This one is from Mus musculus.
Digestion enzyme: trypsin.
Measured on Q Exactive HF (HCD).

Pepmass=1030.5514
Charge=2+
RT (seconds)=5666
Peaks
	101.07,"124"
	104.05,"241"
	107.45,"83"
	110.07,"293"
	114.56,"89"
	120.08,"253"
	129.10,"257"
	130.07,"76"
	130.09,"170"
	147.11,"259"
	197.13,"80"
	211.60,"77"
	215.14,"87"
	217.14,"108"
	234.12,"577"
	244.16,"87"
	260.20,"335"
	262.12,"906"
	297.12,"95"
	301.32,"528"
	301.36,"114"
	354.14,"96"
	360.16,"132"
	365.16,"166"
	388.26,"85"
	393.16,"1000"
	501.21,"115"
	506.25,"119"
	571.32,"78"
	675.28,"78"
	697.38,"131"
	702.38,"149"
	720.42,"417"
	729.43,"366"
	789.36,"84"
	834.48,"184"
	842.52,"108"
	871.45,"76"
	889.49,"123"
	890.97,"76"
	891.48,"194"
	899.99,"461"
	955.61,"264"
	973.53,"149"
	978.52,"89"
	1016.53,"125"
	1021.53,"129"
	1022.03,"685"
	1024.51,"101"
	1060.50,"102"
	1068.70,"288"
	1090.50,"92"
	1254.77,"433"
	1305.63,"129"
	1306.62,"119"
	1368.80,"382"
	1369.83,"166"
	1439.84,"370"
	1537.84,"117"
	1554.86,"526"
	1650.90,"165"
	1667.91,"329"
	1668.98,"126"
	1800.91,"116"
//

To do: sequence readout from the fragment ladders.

With m/z 1030.5514 and charge 2+, the precursor has a neutral mass of 2059.088 Da.

The y ions, taken from the C-terminus, build up from water plus a proton (19.018):
y1 147.11: +128.09 = K
y2 260.20: +113.09 = L/I
y3 388.26: +128.06 = Q
y? 729.43: +341.17 = a gap, left open
y? 842.52: +113.09 = L/I
y? 955.61: +113.09 = L/I
y? 1068.70: +113.09 = L/I
y? 1254.77: +186.07 = a gap that fits W, or A + D, or E + G (order open)
y? 1368.80: +114.03 = N
y? 1439.84: +71.04 = A
y? 1554.86: +115.02 = D
From the end of the y ladder to the whole peptide (MH+): 505.24 = a gap, left open

Stepping through the b ions from the N-terminus, beginning from a proton (1.007):
b2 262.12: +261.11 = a gap that fits F + N (order open)
b3 393.16: +131.04 = M
b4 506.25: +113.09 = L/I
b? 1800.91: +1294.66 = a gap, left open
Mass difference, last b ion to MH+ minus H2O: 241.17 = a gap that fits K + L/I (order open)

From these steps alone: <261.11>MLDAN<186.07>LLL<341.17>QLK. Leu and Ile weigh the same, so both are written L.

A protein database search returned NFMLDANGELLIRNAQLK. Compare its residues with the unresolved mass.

Gap 261.11 -> NF (261.111)
Gap 186.07 -> GE (186.064)
Gap 341.17 -> RNA (341.181)
The whole peptide comes to 2059.088 Da, against 2059.088 measured.

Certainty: almost certain
Identified fragments: {"393.16": "b3", "262.12": "b2", "1022.03": "parent-NH3++", "234.12": "a2", "1554.86": "y14", "899.99": "y16++", "1254.77": "y11", "720.42": "y13++", "1368.80": "y12", "1439.84": "y13", "729.43": "y6", "260.20": "y2", "1667.91": "y15", "1068.70": "y9", "955.61": "y8", "147.11": "y1", "129.10": "y1-H2O", "120.08": "F immonium", "104.05": "M immonium", "891.48": "y16-NH3++", "834.48": "y15++", "130.09": "y1-NH3", "365.16": "a3", "1650.90": "y15-NH3", "973.53": "y17++", "360.16": "int. MLD", "101.07": "Q immonium", "506.25": "b4", "1537.84": "y14-NH3", "1800.91": "b16", "842.52": "y7", "388.26": "y3", "675.28": "b6-NH3"}